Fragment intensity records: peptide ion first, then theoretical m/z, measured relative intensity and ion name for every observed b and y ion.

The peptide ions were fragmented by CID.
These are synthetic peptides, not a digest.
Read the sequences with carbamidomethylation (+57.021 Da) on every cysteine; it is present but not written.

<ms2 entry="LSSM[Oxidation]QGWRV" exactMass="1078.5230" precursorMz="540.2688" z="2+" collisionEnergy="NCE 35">
<x>966.446 962.451 879.414 806.350 792.382 645.347 620.271 563.249 517.288 483.727 481.729 460.267 440.211 435.191 396.695 288.155 274.187 201.123</x>
<relInt>12 4 38 16 11 37 3 7 60 27 100 20 87 8 9 1 51 10</relInt>
<annotation>"y8" "b8" "y7" "b7" "y6" "y5" "b6" "b5" "y4" "y8(2+)" "b8(2+)" "y3" "y7(2+)" "b4" "y6(2+)" "b3" "y2" "b2"</annotation>
</ms2>

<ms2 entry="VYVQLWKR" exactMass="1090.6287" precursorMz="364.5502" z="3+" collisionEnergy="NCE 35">
<x>496.787 490.266 489.293 415.256 263.139</x>
<relInt>65 4 19 100 13</relInt>
<annotation>"y7(2+)" "b4" "y3" "y6(2+)" "b2"</annotation>
</ms2>

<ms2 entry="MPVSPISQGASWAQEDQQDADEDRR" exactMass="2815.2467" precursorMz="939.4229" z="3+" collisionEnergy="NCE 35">
<x>1684.764 1343.110 1294.584 1245.050 1201.534 1153.007 1132.498 1096.465 1052.949 988.920 960.409 924.891 897.450 881.375 840.428 788.335 761.354 625.338 624.266 575.290 566.753 415.201 381.180 331.220 328.169</x>
<relInt>2 12 23 65 100 7 4 25 5 18 3 3 1 3 2 3 3 2 2 2 5 5 4 4 6</relInt>
<annotation>"b16" "y24(2+)" "y23(2+)" "y22(2+)" "y21(2+)" "y20(2+)" "y9" "y19(2+)" "y18(2+)" "y17(2+)" "y16(2+)" "y15(2+)" "b9" "y14(2+)" "b8" "y13(2+)" "y6" "b6" "y10(2+)" "y4" "y9(2+)" "b4" "y6(2+)" "y2" "b3"</annotation>
</ms2>

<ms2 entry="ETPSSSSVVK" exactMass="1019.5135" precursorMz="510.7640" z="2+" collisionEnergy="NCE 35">
<x>790.430 693.378 606.346 589.246 519.314 502.214 446.243 432.282 415.182 395.719 345.250 303.676 246.181 231.098 147.113</x>
<relInt>17 2 5 1 7 63 3 5 1 100 2 1 3 5 1</relInt>
<annotation>"y8" "y7" "y6" "b6" "y5" "b5" "y9(2+)" "y4" "b4" "y8(2+)" "y3" "y6(2+)" "y2" "b2" "y1"</annotation>
</ms2>

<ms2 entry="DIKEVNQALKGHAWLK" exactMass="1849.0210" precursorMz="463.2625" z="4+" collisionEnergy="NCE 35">
<x>827.426 747.415 711.394 699.367 682.893 667.365 654.372 633.359 585.324 579.005 576.338 570.325 568.646 541.311 530.951 517.313 512.309 498.612 486.256 476.790 468.925 449.735 446.276 445.246 422.575 420.248 414.217 384.561 357.213 356.200 350.187 341.875 327.690 318.196 260.197 259.160 229.118</x>
<relInt>1 4 6 3 3 5 1 5 6 3 16 1 11 100 7 8 49 8 3 19 2 6 6 9 5 7 9 4 2 6 5 4 2 1 2 3 8</relInt>
<annotation>"b7" "y13(2+)" "y6" "b6" "y12(2+)" "b12(2+)" "y5" "y11(2+)" "b5" "y15(3+)" "y10(2+)" "b10(2+)" "b15(3+)" "y14(3+)" "b14(3+)" "y4" "y9(2+)" "y13(3+)" "b4" "y8(2+)" "b13(3+)" "b8(2+)" "y3" "b12(3+)" "y11(3+)" "y7(2+)" "b7(2+)" "y10(3+)" "b3" "y6(2+)" "b6(2+)" "y9(3+)" "y5(2+)" "y8(3+)" "y2" "y4(2+)" "b2"</annotation>
</ms2>

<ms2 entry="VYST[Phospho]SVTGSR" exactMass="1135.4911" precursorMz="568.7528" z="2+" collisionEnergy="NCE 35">
<x>1037.430 962.387 875.355 874.367 787.335 519.289 437.687 420.220 350.171 319.172 263.139 262.151 175.119</x>
<relInt>3 1 31 100 18 50 6 13 10 9 35 2 2</relInt>
<annotation>"y9" "b9" "b8" "y8" "y7" "y5" "y8(2+)" "y4" "b3" "y3" "b2" "y2" "y1"</annotation>
</ms2>

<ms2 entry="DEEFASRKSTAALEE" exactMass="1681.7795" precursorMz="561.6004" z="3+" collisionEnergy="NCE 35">
<x>768.370 720.341 703.849 655.341 647.307 592.225 581.807 521.188 374.119 277.103 245.077</x>
<relInt>100 8 18 2 4 1 2 1 1 2 2</relInt>
<annotation>"b14(2+)" "y7" "b13(2+)" "y12(2+)" "b12(2+)" "b5" "y11(2+)" "b4" "b3" "y2" "b2"</annotation>
</ms2>

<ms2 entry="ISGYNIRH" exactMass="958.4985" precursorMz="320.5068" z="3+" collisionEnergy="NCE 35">
<x>423.714 402.722 380.198 312.178 201.123 156.077</x>
<relInt>100 2 43 2 6 4</relInt>
<annotation>"y7(2+)" "b7(2+)" "y6(2+)" "y2" "b2" "y1"</annotation>
</ms2>

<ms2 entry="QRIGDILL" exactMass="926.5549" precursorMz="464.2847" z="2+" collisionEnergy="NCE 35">
<x>796.468 683.383 643.403 570.299 530.318 455.272 400.255 398.737 358.270 342.195 285.167 245.186 132.102</x>
<relInt>31 38 6 13 1 86 3 100 3 8 5 18 2</relInt>
<annotation>"b7" "b6" "y6" "b5" "y5" "b4" "y7(2+)" "b7(2+)" "y3" "b6(2+)" "b2" "y2" "y1"</annotation>
</ms2>

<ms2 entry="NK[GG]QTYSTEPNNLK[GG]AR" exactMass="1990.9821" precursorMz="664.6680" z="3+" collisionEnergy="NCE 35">
<x>1066.480 1055.559 939.477 937.437 926.517 909.442 873.924 836.390 829.464 818.408 754.379 752.855 749.358 715.421 703.855 696.313 639.291 622.323 601.378 586.294 582.270 578.807 533.744 528.283 488.294 485.247 469.222 463.762 418.698 415.236 375.182 358.214 357.188 301.193 246.156 244.651 243.127</x>
<relInt>27 3 3 6 56 14 6 7 8 21 11 7 13 16 6 4 6 20 16 8 5 8 7 3 26 7 3 100 1 2 1 3 11 2 7 3 2</relInt>
<annotation>"b8" "y8" "y14(2+)" "b7" "y7" "b14(2+)" "b13(2+)" "b6" "y6" "y13(2+)" "y12(2+)" "b12(2+)" "b5" "y5" "y11(2+)" "b11(2+)" "b10(2+)" "y10(2+)" "y4" "b4" "b9(2+)" "y9(2+)" "b8(2+)" "y8(2+)" "y3" "b3" "b7(2+)" "y7(2+)" "b6(2+)" "y6(2+)" "b5(2+)" "y5(2+)" "b2" "y4(2+)" "y2" "y3(2+)" "b3(2+)"</annotation>
</ms2>